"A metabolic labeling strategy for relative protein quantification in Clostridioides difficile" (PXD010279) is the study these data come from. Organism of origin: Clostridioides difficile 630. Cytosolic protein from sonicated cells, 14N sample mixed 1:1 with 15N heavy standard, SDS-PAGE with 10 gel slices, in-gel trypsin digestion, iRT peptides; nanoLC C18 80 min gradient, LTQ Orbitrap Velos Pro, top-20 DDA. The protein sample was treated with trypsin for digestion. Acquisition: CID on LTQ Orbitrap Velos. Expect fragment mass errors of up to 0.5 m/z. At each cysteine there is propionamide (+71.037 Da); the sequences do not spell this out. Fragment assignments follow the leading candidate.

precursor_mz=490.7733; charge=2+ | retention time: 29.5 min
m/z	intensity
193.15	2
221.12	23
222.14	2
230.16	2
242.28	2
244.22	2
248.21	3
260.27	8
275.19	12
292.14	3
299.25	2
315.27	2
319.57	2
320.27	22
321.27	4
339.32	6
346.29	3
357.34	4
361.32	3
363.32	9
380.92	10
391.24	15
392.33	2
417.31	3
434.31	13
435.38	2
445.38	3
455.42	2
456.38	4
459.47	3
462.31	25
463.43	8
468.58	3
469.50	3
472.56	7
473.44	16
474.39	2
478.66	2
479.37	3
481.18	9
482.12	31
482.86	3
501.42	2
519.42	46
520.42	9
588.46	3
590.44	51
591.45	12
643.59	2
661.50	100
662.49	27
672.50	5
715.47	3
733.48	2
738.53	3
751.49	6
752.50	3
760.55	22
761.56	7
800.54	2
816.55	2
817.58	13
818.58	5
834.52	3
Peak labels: a2 (193.15), b2 (221.12), y2 (248.21), y5++ (260.27), b3 (320.27), y3 (361.32), a4 (363.32), y8++ (380.92), b4 (391.24), b4 isotope (392.33), a5 (434.31), y4-NH3 (445.38), b5 or y4 (462.31), precursor-H2O++ (482.12), y5 (519.42), y5 isotope (520.42), y6 (590.44), y6 isotope (591.45), y7 (661.50), y7 isotope (662.49), b8-H2O (715.47), b8 (733.48), y8 (760.55), y8 isotope (761.56), y9-NH3 (800.54), b9-H2O (816.55), y9 (817.58), y9 isotope (818.58), b9 (834.52)
Peptide matches:
1. YGVAAGTITK - almost certain, 99%
Calculated mass: 979.5338 Da | Mass error: -1.8 ppm | Bonds covered: 8 of 9 | Source protein: Glycine reductase complex component B gamma subunit (Selenocysteine) (grdB, Q185M3) | Species: Clostridioides difficile | Measured neutral mass: 979.532 Da | Order not shown by the fragments: G6-T7